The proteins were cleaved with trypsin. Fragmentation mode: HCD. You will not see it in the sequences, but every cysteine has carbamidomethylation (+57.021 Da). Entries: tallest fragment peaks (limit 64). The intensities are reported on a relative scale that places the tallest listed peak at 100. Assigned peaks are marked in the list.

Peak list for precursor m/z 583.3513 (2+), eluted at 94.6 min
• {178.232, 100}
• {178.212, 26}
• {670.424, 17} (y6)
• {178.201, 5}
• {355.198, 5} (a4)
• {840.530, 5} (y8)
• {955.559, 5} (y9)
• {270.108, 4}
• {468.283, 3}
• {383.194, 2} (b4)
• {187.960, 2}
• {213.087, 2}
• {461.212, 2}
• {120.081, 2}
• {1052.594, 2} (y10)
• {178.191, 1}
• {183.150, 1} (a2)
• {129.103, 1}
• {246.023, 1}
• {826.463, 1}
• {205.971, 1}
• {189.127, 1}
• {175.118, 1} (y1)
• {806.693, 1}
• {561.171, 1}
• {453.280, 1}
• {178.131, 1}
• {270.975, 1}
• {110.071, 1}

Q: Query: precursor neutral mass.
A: In daltons, 1164.688, from (m/z − 1.00728) × 2.

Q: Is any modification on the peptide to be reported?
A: None.

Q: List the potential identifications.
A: LPDGLPVSVLR (prob. 99%)